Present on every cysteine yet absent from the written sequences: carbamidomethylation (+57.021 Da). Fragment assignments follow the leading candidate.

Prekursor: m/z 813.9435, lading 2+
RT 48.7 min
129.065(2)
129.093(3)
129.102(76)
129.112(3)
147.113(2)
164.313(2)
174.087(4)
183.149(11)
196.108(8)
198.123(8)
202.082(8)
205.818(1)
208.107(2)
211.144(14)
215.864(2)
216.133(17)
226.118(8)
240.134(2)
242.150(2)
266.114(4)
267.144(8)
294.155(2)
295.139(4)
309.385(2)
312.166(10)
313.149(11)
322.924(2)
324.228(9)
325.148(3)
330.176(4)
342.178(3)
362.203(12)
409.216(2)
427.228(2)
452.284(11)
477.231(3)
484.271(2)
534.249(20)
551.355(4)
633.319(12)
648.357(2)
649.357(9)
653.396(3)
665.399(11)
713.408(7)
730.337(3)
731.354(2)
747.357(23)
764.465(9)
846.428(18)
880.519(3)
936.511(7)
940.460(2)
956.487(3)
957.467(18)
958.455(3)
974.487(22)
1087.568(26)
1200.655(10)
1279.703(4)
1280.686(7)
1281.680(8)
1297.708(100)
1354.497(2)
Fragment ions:
m/z 147.113: y1
m/z 362.203: y3
m/z 477.231: y4
m/z 534.249: y5
m/z 633.319: y6
m/z 747.357: y7
m/z 846.428: y8
m/z 974.487: y9
m/z 1087.568: y10
m/z 1200.655: y11
m/z 1297.708: y12
m/z 649.357: y12++
m/z 713.408: y13++
m/z 202.082: b2
m/z 330.176: b3
m/z 427.228: b4
m/z 653.396: b6
m/z 880.519: b8
m/z 129.102: y1-H2O
m/z 730.337: y7-NH3
m/z 956.487: y9-H2O
m/z 957.467: y9-NH3
m/z 1279.703: y12-H2O
m/z 1280.686: y12-NH3
m/z 312.166: b3-H2O
m/z 313.149: b3-NH3
m/z 409.216: b4-H2O
m/z 174.087: a2
m/z 183.149: internal PI-CO
m/z 198.123: internal SK-H2O
m/z 211.144: internal PI
m/z 216.133: internal SK
m/z 242.150: internal IQ
m/z 324.228: internal PII
m/z 342.178: internal QVN
m/z 452.284: internal PIIQ
m/z 551.355: internal PIIQV
m/z 665.399: internal PIIQVN
m/z 1281.680: y12-NH3 isotope
Assignment: NSKPIIQVNVGDSQK
Posterior probability: 99%
Modified residues: none; Calculated mass: 1625.8737 Da; Share of listed intensity explained: 86%; Backbone bonds with an ion: 12 of 14; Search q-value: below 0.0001; Precursor neutral mass: 1625.872 Da; Residues the ladder does not order: N1-S2, S13-Q14

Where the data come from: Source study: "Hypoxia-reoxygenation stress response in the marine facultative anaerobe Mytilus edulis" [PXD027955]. The sample under study is from Mytilus edulis. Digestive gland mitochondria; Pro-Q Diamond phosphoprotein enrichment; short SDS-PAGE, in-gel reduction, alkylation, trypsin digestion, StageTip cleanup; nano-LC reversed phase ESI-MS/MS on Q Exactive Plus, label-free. Experimental condition: material: digestive gland mitochondria; extract: phosphoprotein enrichment; treatment: hypoxia-reoxygenation (10 min anoxia, 15 min reoxygenation). Enzyme used for proteolysis: trypsin.